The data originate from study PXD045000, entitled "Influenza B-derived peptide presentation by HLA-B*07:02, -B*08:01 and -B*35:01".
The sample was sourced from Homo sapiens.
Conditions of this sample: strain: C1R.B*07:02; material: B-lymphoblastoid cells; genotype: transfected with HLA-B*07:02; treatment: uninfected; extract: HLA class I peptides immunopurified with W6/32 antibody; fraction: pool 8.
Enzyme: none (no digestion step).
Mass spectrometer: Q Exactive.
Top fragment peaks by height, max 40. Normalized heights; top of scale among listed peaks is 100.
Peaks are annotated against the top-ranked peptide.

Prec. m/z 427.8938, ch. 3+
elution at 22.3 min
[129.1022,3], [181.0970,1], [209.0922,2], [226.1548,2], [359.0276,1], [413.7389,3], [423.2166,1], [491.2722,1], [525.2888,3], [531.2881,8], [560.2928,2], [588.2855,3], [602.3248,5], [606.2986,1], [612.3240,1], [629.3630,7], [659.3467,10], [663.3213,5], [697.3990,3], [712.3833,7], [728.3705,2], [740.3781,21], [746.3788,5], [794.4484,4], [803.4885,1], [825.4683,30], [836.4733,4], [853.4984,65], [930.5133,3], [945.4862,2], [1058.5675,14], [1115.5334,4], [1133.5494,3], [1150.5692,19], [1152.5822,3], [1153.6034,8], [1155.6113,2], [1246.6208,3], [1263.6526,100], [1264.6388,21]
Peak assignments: 209.0922 b2-NH3, 531.2881 y5, 602.3248 y6, 606.2986 b6-NH3, 659.3467 y7, 663.3213 b7-NH3, 728.3705 y8-H2O, 746.3788 y8, 1133.5494 b12-NH3, 1150.5692 b12, 1153.6034 y12
Putative peptide: QPRGPSGAERGGL
Conf.: near certain, 99%
Elemental formula: C52H88N20O18 | Calculated mass: 1280.6585 Da | Precursor error: +0.8 ppm | Cleavages seen: 6 of 12 | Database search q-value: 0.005 | From protein: Deoxynucleotidyltransferase terminal-interacting protein 1 (DNTTIP1, Q9H147) | Location: 9-21 | Protein's organism: Homo sapiens